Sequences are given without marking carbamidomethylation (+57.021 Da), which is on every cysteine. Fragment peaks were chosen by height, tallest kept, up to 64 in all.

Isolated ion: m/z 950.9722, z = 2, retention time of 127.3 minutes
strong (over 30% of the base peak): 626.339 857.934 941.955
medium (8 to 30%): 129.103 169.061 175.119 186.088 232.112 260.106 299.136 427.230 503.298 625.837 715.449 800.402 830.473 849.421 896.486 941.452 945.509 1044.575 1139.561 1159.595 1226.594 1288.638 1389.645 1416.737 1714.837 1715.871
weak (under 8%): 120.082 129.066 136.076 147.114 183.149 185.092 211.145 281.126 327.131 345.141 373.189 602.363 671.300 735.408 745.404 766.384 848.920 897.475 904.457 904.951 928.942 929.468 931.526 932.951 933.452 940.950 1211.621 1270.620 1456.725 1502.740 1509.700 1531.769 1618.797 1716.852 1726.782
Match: GQPSN(deam)KEDVDDLVSQLR (prob. 0.95)
PTMs: deamidation on N5
Calculated monoisotopic mass: 1899.9174 Da
Cleavages seen: 13 of 16
Source protein: Nucleoprotein TPR (TPR, P12270)
Protein positions: 926-942
Order taken from the database: G1-Q2, S14-L16
Annotation: parent-H2O++ 941.955, y1+ 175.119, y11+ 1288.638, b2+ 186.088, y15-H2O++ 849.421, y10+ 1159.595, y4+ 503.298, y6+ 715.449, y8+ 945.509, b2-NH3+ 169.061, y7+ 830.473, y12+ 1416.737, y15+ 1715.871, y9+ 1044.575, y5+ 602.363, y14+ 1618.797, y13++ 766.384, y11-H2O+ 1270.620, y13+ 1531.769

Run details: Biological source: Homo sapiens. Conditions of this sample: material: cell line; strain: TOV112D. Enzyme used for proteolysis: trypsin. The spectra were recorded with HCD fragmentation.